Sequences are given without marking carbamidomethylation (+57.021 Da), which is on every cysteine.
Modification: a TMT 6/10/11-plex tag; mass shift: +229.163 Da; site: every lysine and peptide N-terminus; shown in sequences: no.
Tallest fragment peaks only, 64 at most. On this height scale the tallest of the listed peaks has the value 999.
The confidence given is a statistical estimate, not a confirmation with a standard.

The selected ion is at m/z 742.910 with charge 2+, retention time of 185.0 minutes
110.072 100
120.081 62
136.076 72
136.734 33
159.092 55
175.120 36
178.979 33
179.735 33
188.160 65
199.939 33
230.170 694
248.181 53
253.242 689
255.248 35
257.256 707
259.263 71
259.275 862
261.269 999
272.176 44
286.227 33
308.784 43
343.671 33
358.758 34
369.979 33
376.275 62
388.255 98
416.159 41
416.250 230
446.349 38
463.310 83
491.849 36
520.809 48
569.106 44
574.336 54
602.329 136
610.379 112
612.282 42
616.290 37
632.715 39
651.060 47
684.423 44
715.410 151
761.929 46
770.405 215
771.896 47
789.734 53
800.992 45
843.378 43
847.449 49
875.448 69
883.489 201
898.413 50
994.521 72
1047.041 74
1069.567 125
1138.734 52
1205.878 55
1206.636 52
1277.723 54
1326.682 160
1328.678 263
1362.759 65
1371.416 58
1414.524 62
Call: WWLCFSK
Posterior probability: 0.99
Modifications: only the fixed ones
Monoisotopic mass: 1483.8052 Da
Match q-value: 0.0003
From protein: Actin related protein 2/3 complex, subunit 3 (MGAL_10B004490, A0A8B6CW29)
Residues: 141-147
Residues the ladder does not order: none
Interpreted peaks: imm(F) = 120.081, imm(W) = 159.092, cleaved tag = 230.170, y1 = 376.275, a1 = 388.255, b1 = 416.250, y2 = 463.310, a2 = 574.336, b2 = 602.329, y3 = 610.379, b3 = 715.410, y4 = 770.405, a4 = 847.449, b4 = 875.448, y5 = 883.489, y6 = 1069.567

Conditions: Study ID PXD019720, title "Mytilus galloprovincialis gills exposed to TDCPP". Sample from Mytilus galloprovincialis. Experimental condition: run type: fraction series; material: gills; mixed conditions: control, solvent control (acetone) and TDCPP 10 µg/L at 7 and 28 days; extract: high pH reversed-phase peptide fraction; fraction: fraction 8. The proteins were cleaved with trypsin. Which instrument? LTQ Orbitrap Elite.